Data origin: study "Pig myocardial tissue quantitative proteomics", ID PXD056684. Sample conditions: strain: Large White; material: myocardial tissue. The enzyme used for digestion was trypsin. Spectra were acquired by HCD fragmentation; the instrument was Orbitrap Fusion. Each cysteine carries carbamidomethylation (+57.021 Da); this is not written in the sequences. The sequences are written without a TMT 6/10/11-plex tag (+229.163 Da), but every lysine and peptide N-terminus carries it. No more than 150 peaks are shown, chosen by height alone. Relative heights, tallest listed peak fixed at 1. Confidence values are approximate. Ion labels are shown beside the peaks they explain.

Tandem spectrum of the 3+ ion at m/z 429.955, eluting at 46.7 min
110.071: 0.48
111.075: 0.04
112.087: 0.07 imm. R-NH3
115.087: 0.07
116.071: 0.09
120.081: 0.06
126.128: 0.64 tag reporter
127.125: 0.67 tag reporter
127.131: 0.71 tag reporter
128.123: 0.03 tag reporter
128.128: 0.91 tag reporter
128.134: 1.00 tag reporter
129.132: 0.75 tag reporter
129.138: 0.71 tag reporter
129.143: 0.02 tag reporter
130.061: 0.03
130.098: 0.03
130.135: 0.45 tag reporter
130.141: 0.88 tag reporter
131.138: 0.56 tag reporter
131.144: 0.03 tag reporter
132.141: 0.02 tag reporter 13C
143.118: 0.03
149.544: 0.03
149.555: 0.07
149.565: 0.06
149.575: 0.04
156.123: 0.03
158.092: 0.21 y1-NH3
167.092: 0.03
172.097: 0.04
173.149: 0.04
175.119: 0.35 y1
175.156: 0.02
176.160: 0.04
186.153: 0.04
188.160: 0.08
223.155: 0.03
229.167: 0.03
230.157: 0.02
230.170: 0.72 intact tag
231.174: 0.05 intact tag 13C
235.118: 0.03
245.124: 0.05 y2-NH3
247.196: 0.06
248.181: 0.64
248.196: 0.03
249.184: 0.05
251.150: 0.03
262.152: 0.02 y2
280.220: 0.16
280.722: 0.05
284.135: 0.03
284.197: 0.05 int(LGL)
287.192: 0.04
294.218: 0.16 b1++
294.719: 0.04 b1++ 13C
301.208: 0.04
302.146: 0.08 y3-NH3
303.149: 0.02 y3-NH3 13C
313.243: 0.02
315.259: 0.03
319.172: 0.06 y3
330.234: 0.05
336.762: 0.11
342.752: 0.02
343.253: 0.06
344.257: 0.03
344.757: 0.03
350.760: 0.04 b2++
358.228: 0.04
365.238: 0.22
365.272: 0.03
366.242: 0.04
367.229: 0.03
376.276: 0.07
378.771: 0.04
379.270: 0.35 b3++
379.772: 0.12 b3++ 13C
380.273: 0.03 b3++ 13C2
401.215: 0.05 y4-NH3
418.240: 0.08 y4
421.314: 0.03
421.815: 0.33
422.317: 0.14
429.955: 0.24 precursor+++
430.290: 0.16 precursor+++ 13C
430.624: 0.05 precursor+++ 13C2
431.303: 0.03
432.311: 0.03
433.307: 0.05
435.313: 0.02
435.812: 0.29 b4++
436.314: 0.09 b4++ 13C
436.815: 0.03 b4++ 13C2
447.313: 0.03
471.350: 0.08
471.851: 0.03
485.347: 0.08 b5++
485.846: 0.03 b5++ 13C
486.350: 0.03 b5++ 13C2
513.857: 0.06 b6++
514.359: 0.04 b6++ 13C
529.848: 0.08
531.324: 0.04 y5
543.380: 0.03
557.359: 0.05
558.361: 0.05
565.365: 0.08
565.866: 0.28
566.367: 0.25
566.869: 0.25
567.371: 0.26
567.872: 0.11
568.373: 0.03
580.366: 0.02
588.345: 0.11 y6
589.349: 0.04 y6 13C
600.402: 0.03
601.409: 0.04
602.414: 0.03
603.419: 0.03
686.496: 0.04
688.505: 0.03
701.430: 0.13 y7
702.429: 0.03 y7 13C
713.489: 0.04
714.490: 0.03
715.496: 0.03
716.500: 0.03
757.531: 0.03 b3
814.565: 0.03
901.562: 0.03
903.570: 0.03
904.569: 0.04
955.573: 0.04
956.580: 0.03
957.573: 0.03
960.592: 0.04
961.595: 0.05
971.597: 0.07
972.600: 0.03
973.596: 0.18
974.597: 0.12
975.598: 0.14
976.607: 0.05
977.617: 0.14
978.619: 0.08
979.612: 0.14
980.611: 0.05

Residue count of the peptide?
8 residues.

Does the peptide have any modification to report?
No, nothing to report.

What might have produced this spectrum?
KLGLVGSR
Reliability: 99%